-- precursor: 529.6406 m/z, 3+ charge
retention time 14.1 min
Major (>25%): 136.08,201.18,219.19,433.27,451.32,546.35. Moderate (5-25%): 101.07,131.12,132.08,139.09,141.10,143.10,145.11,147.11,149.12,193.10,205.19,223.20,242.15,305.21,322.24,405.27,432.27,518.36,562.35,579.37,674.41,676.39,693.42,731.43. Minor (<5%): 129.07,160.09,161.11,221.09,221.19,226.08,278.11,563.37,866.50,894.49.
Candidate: (itraq8)-QLQGYNQK(itraq8) (confidence 0.99)
Chemical formula: C56[13C]14H115N19[15N]2O20 | Calculated mass: 1585.9038 Da | Precursor mass error: -2.4 ppm | Share of listed intensity explained: 67% | Backbone bonds with an ion: 7 of 7 | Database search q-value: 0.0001
Interpreted peaks: 101.07 is Q immonium; 136.08 is Y immonium; 193.10 is int(GY-CO); 221.09 is int(GY); 242.15 is int(LQ); 278.11 is int(YN); 305.21 is whole tag; 405.27 is a1; 433.27 is b1; 451.32 is y1; 518.36 is a2; 546.35 is b2; 562.35 is y2-NH3; 579.37 is y2; 674.41 is b3; 676.39 is y3-NH3; 693.42 is y3; 731.43 is b4; 866.50 is a5; 894.49 is b5

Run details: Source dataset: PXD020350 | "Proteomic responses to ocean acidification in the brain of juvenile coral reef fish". Sample: Acanthochromis polyacanthus. The study examines how elevated CO2 (short-term, long-term developmental and inter-generational exposure) affects the brain proteome of 5-week-old juvenile spiny damselfish whose parents were either behaviourally sensitive or tolerant to elevated CO2. Pools of three brains per treatment and parental phenotype were labelled with iTRAQ 8-plex, giving two experiments (two family lines) each mixing four CO2 treatments for two parental phenotypes. Enzyme used for proteolysis: trypsin. The spectra were recorded on Q Exactive HF.